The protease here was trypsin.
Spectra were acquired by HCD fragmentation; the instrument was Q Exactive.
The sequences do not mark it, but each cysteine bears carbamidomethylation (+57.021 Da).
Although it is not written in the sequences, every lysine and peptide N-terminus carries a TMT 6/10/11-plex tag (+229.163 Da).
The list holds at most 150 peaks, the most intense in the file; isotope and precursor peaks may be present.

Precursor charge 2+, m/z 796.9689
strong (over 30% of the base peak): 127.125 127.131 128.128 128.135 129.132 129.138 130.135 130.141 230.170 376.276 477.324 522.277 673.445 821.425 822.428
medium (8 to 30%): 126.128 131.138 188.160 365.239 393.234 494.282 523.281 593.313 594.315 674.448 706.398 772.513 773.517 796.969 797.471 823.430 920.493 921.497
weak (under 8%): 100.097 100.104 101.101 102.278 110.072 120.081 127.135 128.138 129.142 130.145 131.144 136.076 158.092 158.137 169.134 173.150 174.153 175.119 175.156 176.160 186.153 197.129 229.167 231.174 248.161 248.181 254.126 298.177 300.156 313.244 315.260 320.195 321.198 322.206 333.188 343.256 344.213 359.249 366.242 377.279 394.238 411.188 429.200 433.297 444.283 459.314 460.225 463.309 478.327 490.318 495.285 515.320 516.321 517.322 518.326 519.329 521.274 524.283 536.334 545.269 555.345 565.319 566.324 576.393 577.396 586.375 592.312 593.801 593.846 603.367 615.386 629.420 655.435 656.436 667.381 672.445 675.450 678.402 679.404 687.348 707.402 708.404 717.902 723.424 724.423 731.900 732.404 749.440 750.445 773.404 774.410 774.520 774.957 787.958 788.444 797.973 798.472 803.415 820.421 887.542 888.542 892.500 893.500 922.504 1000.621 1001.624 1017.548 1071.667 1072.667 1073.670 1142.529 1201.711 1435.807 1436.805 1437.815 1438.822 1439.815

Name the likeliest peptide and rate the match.
YEALDVPVTK
Confidence: secure

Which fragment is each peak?
tag reporter	126.13
tag reporter	127.13
tag reporter	127.13
tag reporter	127.14
tag reporter	128.13
tag reporter	128.14
tag reporter	128.14
tag reporter	129.13
tag reporter	129.14
tag reporter	129.14
tag reporter	130.14
tag reporter	130.14
tag reporter	130.15
tag reporter	131.14
tag reporter	131.14
imm. Y	136.08
int(VP-CO)	169.13
int(VP)	197.13
intact tag	230.17
intact tag+i	231.17
int(PVT)	298.18
int(ALD)	300.16
y(1)-NH3	359.25
a(1)	365.24
a(1)+i	366.24
y(1)	376.28
y(1)+i	377.28
b(1)	393.23
b(1)+i	394.24
int(EALD)	429.20
y(2)-H2O	459.31
y(2)	477.32
y(2)+i	478.33
a(2)	494.28
a(2)+i	495.29
b(2)	522.28
b(2)+i	523.28
b(2)+2i	524.28
y(8)²⁺	536.33
a(3)	565.32
a(3)+i	566.32
y(3)	576.39
y(3)+i	577.40
b(3)	593.31
b(3)+i	594.32
y(4)-H2O	655.44
y(4)-H2O+i	656.44
y(4)	673.45
y(4)+i	674.45
y(4)+2i	675.45
a(4)	678.40
a(4)+i	679.40
b(4)	706.40
b(4)+i	707.40
b(4)+2i	708.40
y(5)	772.51
y(5)+i	773.52
y(5)+2i	774.52
precursor-H2O²⁺	787.96
precursor²⁺	796.97
precursor²⁺+i	797.47
precursor²⁺+2i	797.97
precursor²⁺+3i	798.47
b(5)-H2O	803.42
b(5)	821.43
b(5)+i	822.43
b(5)+2i	823.43
y(6)	887.54
y(6)+i	888.54
a(6)	892.50
a(6)+i	893.50
b(6)	920.49
b(6)+i	921.50
b(6)+2i	922.50
y(7)	1000.62
y(7)+i	1001.62
b(7)	1017.55
y(8)	1071.67
y(8)+i	1072.67
y(8)+2i	1073.67

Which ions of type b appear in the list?
b1, b2, b3, b4, b5, b6 and b7.

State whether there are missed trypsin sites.
No missed cleavages.

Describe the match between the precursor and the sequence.
theoretical_mz=796.9686; error=+0.3 ppm.